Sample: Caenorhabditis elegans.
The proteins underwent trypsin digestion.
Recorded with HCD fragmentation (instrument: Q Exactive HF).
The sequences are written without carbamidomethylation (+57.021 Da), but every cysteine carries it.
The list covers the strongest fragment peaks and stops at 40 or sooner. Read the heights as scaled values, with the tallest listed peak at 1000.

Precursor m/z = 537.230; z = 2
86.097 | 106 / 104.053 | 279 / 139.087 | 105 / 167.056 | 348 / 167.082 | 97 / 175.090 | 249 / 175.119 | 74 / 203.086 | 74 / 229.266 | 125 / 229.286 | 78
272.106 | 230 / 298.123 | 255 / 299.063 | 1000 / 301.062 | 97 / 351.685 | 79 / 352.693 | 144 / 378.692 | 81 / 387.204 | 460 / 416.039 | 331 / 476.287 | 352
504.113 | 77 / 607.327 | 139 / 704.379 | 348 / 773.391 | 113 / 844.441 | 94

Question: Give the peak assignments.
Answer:
| m/z | ion |
|---|---|
| 387.204 | y7-H3PO4++ |
| 476.287 | y4 |
| 704.379 | y6 |
| 104.053 | immonium M |
| 175.090 | a2 |
| 272.106 | b3-H3PO4 |
| 352.693 | y6++ |
| 607.327 | y5 |
| 86.097 | immonium L/I |
| 844.441 | y8-H3PO4 |
| 175.119 | y1 |
| 203.086 | b2 |

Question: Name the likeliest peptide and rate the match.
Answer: MAS[Phospho]PMSTLR [very high, 99%]

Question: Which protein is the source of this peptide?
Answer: Acetylcholine receptor subunit alpha-type deg-3 (deg-3, P54244), residues 425 to 433.

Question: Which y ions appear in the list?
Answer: y1, y4, y5 and y6.